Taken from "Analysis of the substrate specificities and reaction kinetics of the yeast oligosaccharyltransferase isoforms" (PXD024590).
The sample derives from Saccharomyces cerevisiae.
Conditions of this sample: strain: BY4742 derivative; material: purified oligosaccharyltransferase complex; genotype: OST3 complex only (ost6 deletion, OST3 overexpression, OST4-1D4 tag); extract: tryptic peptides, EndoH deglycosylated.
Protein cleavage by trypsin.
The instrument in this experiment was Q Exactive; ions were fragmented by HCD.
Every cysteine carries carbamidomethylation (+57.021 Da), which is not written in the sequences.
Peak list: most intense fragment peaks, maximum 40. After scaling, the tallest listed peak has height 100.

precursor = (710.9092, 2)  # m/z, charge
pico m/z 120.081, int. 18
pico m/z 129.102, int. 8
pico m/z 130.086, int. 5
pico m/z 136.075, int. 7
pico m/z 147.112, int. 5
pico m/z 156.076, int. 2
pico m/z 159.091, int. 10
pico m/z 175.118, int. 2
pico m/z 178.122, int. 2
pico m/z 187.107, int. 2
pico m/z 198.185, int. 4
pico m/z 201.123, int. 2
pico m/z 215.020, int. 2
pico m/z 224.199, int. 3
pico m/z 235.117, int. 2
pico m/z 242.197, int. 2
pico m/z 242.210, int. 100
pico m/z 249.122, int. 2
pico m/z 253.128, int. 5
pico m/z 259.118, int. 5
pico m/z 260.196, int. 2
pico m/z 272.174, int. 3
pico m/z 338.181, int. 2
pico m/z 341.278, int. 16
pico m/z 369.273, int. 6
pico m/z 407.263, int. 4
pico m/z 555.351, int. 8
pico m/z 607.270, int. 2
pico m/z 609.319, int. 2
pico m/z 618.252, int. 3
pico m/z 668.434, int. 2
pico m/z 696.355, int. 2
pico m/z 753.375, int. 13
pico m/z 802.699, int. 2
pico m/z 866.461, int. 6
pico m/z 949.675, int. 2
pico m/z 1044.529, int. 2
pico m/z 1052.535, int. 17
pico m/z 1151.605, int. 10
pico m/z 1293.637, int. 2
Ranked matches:
1. RLVWIGSSDFLK 90%
PTMs: none | Chemical formula: C67H105N17O17 | Calculated monoisotopic mass: 1419.7874 Da | Precursor error: +11.5 ppm | Explained intensity: 36% | Protein match: Dolichyl-diphosphooligosaccharide--protein glycosyltransferase subunit WBP1 (WBP1, P33767) | Species: Saccharomyces cerevisiae | Observed mass: 1419.804 Da | Termini: one end was not made by the enzyme
Peak identities: 120.081 -> Imm-F | 129.102 -> y1-H2O | 130.086 -> y1-NH3 | 147.112 -> y1 | 159.091 -> Imm-W | 242.197 -> a2 | 260.196 -> y2 | 407.263 -> y3 | 609.319 -> y5 | 696.355 -> y6 | 753.375 -> y7 | 866.461 -> y8 | 1052.535 -> y9 | 1151.605 -> y10